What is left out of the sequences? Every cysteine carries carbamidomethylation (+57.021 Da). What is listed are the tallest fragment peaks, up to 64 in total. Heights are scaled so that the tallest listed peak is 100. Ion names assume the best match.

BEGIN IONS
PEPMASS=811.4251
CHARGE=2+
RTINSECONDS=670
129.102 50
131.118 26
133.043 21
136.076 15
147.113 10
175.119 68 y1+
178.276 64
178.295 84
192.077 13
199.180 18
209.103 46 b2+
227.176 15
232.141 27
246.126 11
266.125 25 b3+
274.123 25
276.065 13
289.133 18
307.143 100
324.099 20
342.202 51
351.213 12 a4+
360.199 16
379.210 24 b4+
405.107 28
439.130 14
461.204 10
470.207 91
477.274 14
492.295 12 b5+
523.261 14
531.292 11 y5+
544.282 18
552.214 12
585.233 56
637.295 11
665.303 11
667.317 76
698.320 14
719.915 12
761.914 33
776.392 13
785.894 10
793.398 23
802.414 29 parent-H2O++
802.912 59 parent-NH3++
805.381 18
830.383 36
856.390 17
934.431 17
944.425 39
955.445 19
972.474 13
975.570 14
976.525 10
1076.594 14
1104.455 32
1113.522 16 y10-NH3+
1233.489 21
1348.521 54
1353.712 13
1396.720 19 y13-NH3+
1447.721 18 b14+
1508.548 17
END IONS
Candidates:
  AHGLLAEENRGLGER	90%
Modifications: none | Elemental formula: C67H112N24O23 | Calculated monoisotopic mass: 1620.8332 Da | Intensity explained: 20% | Bonds covered: 6 of 14 | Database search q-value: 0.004 | Source protein: Nuclear mitotic apparatus protein 1 (Numa1, E9Q7G0) | Residues: 1439-1453 | Taxon: Mus musculus | Stretches of unproven order: A1-H2, A6-R10, G11-E14
Likely also present: ICDECNYGSYQGR [z=2] - y2+ 232.141, b2+ 274.123, y3+ 360.199, y4+ 523.261, y6+ 667.317, y7+ 830.383, y8+ 944.425, y9+ 1104.455, y10+ 1233.489, y11+ 1348.521, y12+ 1508.548

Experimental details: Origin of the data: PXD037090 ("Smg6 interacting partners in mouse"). The sample was obtained from Mus musculus. Sample conditions: material: chromatoid body from testis; genotype: Smg6 germ-cell conditional knockout (Ngn3-Cre); extract: DDX4 immunoprecipitation (chromatoid body isolation). Proteins were digested with trypsin. Acquired on LTQ Orbitrap Elite with HCD.